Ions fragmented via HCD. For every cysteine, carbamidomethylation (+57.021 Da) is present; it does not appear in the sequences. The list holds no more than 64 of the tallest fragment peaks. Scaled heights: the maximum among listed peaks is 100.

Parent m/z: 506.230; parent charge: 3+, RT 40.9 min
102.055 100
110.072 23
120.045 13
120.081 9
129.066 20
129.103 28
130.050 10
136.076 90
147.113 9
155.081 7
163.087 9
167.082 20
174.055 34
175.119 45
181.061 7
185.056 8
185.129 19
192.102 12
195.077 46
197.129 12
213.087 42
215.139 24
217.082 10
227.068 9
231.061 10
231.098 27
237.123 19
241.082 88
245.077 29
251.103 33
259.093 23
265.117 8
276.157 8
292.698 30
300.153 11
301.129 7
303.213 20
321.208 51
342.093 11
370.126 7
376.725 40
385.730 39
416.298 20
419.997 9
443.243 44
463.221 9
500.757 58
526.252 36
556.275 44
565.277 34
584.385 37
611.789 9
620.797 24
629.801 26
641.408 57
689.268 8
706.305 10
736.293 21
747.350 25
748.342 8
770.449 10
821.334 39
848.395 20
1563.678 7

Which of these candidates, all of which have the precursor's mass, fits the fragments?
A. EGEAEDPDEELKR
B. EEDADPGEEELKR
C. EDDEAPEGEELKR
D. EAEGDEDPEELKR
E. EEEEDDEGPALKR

Result: E, EEEEDDEGPALKR. The b and y ions that match come to 3 for A, 5 for B, 4 for C, 3 for D and 14 for E.

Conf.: 0.99
Labelled peaks: 102.055 a1, 155.081 GP internal, 175.119 y1, 185.129 AL internal, 217.082 ED-CO internal, 227.068 ED-H2O internal, 231.061 DD internal, 231.098 a2, 241.082 b2-H2O, 245.077 ED internal, 259.093 b2, 292.698 y5^2+, 303.213 y2, 321.208 y6^2+, 370.126 b3-H2O, 376.725 y7-H2O^2+, 385.730 y7^2+, 416.298 y3, 443.243 y8^2+, 500.757 y9^2+, 556.275 y10-H2O^2+, 565.277 y10^2+, 584.385 y5, 620.797 y11-H2O^2+, 629.801 y11^2+, 641.408 y6, 770.449 y7